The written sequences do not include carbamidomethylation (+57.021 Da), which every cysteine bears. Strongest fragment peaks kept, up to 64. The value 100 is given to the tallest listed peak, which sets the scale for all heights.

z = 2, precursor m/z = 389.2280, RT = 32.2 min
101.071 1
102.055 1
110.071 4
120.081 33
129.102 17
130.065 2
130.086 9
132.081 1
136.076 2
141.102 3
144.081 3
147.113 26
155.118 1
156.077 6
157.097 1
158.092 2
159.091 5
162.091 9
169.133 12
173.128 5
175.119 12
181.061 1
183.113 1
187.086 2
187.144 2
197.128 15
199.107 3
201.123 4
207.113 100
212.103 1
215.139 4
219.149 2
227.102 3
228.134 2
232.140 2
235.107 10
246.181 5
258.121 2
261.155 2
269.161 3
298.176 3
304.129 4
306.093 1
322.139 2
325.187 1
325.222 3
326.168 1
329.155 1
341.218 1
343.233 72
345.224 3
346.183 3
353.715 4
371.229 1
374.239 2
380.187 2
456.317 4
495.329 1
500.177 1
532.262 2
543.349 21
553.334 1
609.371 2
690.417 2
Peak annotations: 120.08 F immonium | 129.10 y1-H2O | 130.09 y1-NH3 | 147.11 y1 | 169.13 internal PV-CO | 173.13 internal SI-CO | 183.11 internal SI-H2O | 197.13 internal PV | 201.12 internal SI | 207.11 a2 | 235.11 b2 | 246.18 y2 | 298.18 internal SIP | 304.13 b3-H2O | 322.14 b3 | 325.22 y3-H2O | 343.23 y3 | 456.32 y4 | 543.35 y5 | 690.42 y6
ID: SFSIPVK, probability 0.99
Mass error: -2.3 ppm
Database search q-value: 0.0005
Organism: Homo sapiens
Precursor neutral mass: 776.441 Da
Order taken from the database: none

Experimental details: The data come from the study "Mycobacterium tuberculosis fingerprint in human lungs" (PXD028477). Species in the dataset: Homo sapiens and Mycobacterium tuberculosis H37Rv. The protein sample was treated with trypsin for digestion. The mass spectrometer used for acquisition was Q Exactive HF-X.